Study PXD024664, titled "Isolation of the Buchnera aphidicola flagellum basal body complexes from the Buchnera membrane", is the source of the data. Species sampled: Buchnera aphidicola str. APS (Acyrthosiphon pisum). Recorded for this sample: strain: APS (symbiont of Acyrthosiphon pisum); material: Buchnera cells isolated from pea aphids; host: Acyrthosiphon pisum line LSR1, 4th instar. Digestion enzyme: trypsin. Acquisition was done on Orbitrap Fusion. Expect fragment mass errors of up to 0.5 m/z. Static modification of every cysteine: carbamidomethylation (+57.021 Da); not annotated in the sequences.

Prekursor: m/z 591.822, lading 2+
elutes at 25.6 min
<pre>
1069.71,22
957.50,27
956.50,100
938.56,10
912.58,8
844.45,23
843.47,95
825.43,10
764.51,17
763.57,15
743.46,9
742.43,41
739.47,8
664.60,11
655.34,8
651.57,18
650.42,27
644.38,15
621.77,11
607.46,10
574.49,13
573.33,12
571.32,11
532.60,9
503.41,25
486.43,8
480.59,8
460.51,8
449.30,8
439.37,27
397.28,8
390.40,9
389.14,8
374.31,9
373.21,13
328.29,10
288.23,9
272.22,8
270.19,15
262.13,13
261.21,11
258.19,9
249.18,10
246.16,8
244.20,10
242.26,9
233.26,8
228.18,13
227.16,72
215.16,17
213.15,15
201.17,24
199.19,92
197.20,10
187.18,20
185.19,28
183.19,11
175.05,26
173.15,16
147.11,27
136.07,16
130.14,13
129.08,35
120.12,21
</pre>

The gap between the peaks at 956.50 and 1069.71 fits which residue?
Gap of 113.21 observed, consistent with residue mass 113.08 for leucine or isoleucine (L/I).

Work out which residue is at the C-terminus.
Arginine, i.e. R.

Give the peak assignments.
175.05 y1 +R, 439.37 y3 +TY, 655.34 y5 +TD, 328.29 y5++, 742.43 y6 +S, 843.47 y7 +T, 956.50 y8 +I, 1069.71 y9 +L, 227.16 b2 +IL, 825.43 y7-H2O, 938.56 y8-H2O, 199.19 a2, 136.07 immonium Y, 743.46 y6 isotope, 844.45 y7 isotope, 957.50 y8 isotope

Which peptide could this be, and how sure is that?
1. ILITSTDTYR (99%)

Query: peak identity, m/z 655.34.
The annotation at m/z 655.34 is y5, which stands for the last 5 residues (TDTYR), charge 1+.

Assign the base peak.
m/z 956.50 is labelled y8, which refers to the last 8 residues (ITSTDTYR), charge 1+.

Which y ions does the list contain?
y1, y3, y5, y6, y7, y8 and y9.